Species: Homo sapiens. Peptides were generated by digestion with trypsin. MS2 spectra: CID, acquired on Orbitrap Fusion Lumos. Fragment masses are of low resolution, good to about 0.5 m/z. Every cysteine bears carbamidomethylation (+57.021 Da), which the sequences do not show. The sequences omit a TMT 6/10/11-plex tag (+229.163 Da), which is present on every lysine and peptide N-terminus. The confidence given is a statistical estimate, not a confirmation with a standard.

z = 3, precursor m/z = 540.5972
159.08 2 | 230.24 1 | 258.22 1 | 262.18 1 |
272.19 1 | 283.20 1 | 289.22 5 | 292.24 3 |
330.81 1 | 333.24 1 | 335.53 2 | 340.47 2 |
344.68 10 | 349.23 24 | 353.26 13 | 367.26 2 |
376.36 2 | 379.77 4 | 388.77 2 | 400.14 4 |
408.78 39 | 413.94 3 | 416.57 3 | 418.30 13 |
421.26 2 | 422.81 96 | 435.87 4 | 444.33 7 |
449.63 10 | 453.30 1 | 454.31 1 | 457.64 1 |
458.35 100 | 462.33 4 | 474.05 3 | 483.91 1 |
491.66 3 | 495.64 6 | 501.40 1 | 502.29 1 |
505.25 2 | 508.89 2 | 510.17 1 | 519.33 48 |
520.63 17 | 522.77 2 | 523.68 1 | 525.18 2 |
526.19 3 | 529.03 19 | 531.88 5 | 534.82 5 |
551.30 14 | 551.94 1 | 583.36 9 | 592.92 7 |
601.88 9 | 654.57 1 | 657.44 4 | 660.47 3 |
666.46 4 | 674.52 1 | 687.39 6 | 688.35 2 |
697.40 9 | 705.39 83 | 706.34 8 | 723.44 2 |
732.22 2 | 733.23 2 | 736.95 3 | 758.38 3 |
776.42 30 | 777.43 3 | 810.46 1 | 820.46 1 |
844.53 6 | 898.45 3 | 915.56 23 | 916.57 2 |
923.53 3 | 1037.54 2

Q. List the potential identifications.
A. HSENFAWTENR
Est. probability: 99%

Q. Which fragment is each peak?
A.
289.22  y2
292.24  b3 2+
349.23  b4 2+
353.26  y5 2+
367.26  b1
379.77  y6-H2O 2+
388.77  y6 2+
418.30  y3
422.81  b5 2+
449.63  b6-H2O 2+ or b6-NH3 2+
458.35  b6 2+
462.33  y7 2+
519.33  y4
551.30  b7 2+
583.36  b3
601.88  b8 2+
666.46  b9 2+
687.39  y5-H2O
697.40  b4
705.39  y5
706.34  y5 13C
758.38  y6-H2O
776.42  y6
777.43  y6 13C
844.53  b5
898.45  b6-NH3
915.56  b6
916.57  b6 13C
923.53  y7
1037.54  y8

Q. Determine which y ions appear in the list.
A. y2, y3, y4, y5, y6, y7 and y8.